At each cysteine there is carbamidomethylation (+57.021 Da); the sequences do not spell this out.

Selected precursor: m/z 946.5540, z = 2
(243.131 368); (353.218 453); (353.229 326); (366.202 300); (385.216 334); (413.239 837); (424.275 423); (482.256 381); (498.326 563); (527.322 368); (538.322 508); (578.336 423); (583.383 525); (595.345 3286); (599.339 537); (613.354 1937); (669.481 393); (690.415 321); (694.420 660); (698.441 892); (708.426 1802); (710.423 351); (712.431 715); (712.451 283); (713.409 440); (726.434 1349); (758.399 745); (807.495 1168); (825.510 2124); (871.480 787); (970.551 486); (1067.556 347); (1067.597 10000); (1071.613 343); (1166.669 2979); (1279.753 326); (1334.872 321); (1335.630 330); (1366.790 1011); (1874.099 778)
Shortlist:
  ELLGLSLVPVLVVAGCPR	near certain
Mods: only the fixed ones; Explained intensity: 74%; Backbone bonds with an ion: 9 of 17; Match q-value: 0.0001; Precursor neutral mass: 1891.093 Da
Interpreted peaks:
ion	m/z
b2	243.131
b4	413.239
b6-18	595.345
b6	613.354
a7	698.441
b7-18	708.426
b7	726.434
y7	758.399
b8-18	807.495
b8	825.510
y8	871.480
y9	970.551
y10	1067.597
y11	1166.669
y12	1279.753
y13	1366.790

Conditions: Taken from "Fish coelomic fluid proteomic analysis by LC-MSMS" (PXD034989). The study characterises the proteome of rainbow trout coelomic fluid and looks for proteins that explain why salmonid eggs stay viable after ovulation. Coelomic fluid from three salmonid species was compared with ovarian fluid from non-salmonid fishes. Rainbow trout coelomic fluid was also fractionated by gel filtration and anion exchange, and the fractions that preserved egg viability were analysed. Protease: trypsin. Instrument = timsTOF Pro.